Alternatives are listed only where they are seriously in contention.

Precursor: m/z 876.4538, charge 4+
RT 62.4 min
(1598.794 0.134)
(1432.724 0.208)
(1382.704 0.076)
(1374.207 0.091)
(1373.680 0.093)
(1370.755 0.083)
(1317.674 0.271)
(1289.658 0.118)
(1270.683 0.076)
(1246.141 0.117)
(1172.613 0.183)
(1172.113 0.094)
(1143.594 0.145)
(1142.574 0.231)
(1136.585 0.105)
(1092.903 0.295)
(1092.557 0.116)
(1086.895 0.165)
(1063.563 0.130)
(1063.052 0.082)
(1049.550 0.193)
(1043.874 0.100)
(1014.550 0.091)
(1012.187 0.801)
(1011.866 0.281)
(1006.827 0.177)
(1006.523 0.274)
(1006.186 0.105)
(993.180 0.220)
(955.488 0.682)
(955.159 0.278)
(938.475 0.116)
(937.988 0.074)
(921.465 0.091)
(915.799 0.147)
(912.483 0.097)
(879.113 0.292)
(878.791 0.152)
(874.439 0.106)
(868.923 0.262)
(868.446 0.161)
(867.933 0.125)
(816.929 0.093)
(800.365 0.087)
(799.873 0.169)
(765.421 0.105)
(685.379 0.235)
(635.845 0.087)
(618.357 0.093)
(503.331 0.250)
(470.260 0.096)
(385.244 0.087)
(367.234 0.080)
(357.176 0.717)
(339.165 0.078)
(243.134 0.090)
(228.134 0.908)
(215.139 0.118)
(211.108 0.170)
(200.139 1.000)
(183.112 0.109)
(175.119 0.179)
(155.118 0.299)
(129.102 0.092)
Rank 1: NLELGLTQGSFAFIHKDFDVKETFFN[Deamidated]LSKR (high, 99%)
Mods: deamidation on N26 | Chemical formula: C162H244N40O47 | Calculated mass: 3501.7933 Da | Matched intensity: 60% | Bond coverage: 19 of 29 | Source protein: Protein Z-dependent protease inhibitor (SERPINA10, Q9UK55) | Residues: 155-184 | Order not fixed by the main ion series: N1-L2, G5-L6, G9-F11, K16-D19, E22-T23, L27-K29
Ions assigned:
(1598.794 0.134) = ?
(1432.724 0.208) = ?
(1382.704 0.076) = ?
(1374.207 0.091) = ?
(1373.680 0.093) = ?
(1370.755 0.083) = ?
(1317.674 0.271) = y(22)^2+
(1289.658 0.118) = ?
(1270.683 0.076) = y(10)
(1246.141 0.117) = ?
(1172.613 0.183) = b(21)-NH3^2+
(1172.113 0.094) = y(19)^2+
(1143.594 0.145) = ?
(1142.574 0.231) = y(9)
(1136.585 0.105) = y(18)^2+
(1092.903 0.295) = ?
(1092.557 0.116) = y(28)^3+
(1086.895 0.165) = ?
(1063.563 0.130) = y(17)^2+ isotope
(1063.052 0.082) = y(17)^2+
(1049.550 0.193) = y(27)^3+
(1043.874 0.100) = ?
(1014.550 0.091) = ?
(1012.187 0.801) = ?
(1011.866 0.281) = y(26)^3+
(1006.827 0.177) = ?
(1006.523 0.274) = y(16)^2+
(1006.186 0.105) = ?
(993.180 0.220) = ?
(955.488 0.682) = y(24)^3+ isotope
(955.159 0.278) = y(24)^3+
(938.475 0.116) = ?
(937.988 0.074) = y(15)^2+
(921.465 0.091) = y(23)^3+
(915.799 0.147) = ?
(912.483 0.097) = y(7)
(879.113 0.292) = ?
(878.791 0.152) = y(22)^3+
(874.439 0.106) = ?
(868.923 0.262) = ?
(868.446 0.161) = ?
(867.933 0.125) = ?
(816.929 0.093) = ?
(800.365 0.087) = ?
(799.873 0.169) = ?
(765.421 0.105) = y(6)
(685.379 0.235) = y(11)^2+
(635.845 0.087) = y(10)^2+
(618.357 0.093) = y(5)
(503.331 0.250) = y(4)
(470.260 0.096) = b(4)
(385.244 0.087) = internal-LGLT
(367.234 0.080) = ?
(357.176 0.717) = b(3)
(339.165 0.078) = b(3)-H2O
(243.134 0.090) = internal-LE
(228.134 0.908) = b(2)
(215.139 0.118) = internal-LT
(211.108 0.170) = b(2)-NH3
(200.139 1.000) = a(2)
(183.112 0.109) = ?
(175.119 0.179) = y(1)
(155.118 0.299) = ?
(129.102 0.092) = ?

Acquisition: Sample source (organism): Homo sapiens. Digested with trypsin. Fragmentation by HCD.